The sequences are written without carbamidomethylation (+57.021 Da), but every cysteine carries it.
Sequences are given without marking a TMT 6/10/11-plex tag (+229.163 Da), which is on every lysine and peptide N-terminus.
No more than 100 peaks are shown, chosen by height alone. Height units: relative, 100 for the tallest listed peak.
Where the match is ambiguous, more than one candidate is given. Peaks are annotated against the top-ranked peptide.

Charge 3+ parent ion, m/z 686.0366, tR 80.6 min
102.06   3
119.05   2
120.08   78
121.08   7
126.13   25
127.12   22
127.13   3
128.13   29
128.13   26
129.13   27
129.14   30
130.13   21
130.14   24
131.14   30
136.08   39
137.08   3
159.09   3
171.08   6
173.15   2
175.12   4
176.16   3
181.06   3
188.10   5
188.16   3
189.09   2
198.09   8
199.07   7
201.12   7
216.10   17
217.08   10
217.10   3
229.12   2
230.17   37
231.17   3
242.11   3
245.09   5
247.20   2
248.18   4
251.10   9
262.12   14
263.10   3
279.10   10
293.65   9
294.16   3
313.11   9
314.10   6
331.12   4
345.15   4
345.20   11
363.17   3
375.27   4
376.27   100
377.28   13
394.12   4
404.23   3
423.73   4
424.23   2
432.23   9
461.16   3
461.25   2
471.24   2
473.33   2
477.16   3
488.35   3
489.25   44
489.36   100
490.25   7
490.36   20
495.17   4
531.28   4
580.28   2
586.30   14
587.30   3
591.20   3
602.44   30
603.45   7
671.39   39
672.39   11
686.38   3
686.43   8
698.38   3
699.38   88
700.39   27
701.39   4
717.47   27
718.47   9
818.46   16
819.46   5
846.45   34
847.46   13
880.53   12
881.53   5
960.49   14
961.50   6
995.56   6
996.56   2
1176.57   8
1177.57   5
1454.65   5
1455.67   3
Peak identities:
- y1, 376.27
- y2, 489.36
- y3, 602.44
- y4, 717.47
- y5, 880.53
- y6, 995.56
- b1, 345.20
- b2, 432.23
- b3, 489.25
- b4, 586.30
- b5, 699.38
- b6, 846.45
- b7, 960.49
- b9, 1176.57
- b11, 1454.65
- b3-H2O, 471.24
- a2, 404.23
- a3, 461.25
- a5, 671.39
- a6, 818.46
- internal-NT-CO, 188.10
- internal-TD-CO, 189.09
- internal-NT-H2O, 198.09
- internal-TD-H2O, 199.07
- internal-DI-CO, 201.12
- internal-NT, 216.10
- internal-TD, 217.08
- internal-DI, 229.12
- internal-SGP, 242.11
- internal-DY-CO, 251.10
- internal-FN, 262.12
- internal-DY, 279.10
- internal-NTD-H2O, 313.11
- internal-NTD, 331.12
- internal-FNT-H2O, 345.15
- internal-FNT, 363.17
- internal-DYD, 394.12
- internal-TDYD, 495.17
- imm. F, 120.08
- imm. Y, 136.08
- whole tag, 230.17
- tag reporter, 126.13
- tag reporter, 127.12
- tag reporter, 127.13
- tag reporter, 128.13
- tag reporter, 128.13
- tag reporter, 129.13
- tag reporter, 129.14
- tag reporter, 130.13
- tag reporter, 130.14
- tag reporter, 131.14
- imm. F M+1, 121.08
- imm. Y M+1, 137.08
- whole tag M+1, 231.17
- y1 M+1, 377.28
- b3 M+1, 490.25
- y2 M+1, 490.36
- b4 M+1, 587.30
- y3 M+1, 603.45
- a5 M+1, 672.39
- b5 M+1, 700.39
- b5 M+2, 701.39
- y4 M+1, 718.47
- a6 M+1, 819.46
- b6 M+1, 847.46
- y5 M+1, 881.53
- b7 M+1, 961.50
- y6 M+1, 996.56
- b9 M+1, 1177.57
- b11 M+1, 1455.67
Rank 1: DSGPLFNTDYDILK - secure
Mods: only the fixed ones
Molecular formula: C88[13C]8H148N18[15N]2O29
Calculated mass: 2055.0930 Da
Share of listed intensity explained: 92%
Bonds covered: 13 of 13
Protein match: DNA polymerase delta subunit 3 (Pold3, Q9EQ28)
Position in protein: 110-123
Observed mass: 2055.088 Da
Stretches of unproven order: none

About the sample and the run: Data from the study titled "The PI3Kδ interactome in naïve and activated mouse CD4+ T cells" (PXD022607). Sample: Mus musculus. Experimental condition: material: CD4+ T cell blasts; extract: streptavidin affinity purification; mixed: p110δ-AviTag vs control pull-down, unstimulated vs TCR-stimulated. The protein sample was treated with trypsin for digestion. Fragmentation: HCD; instrument: Q Exactive Plus.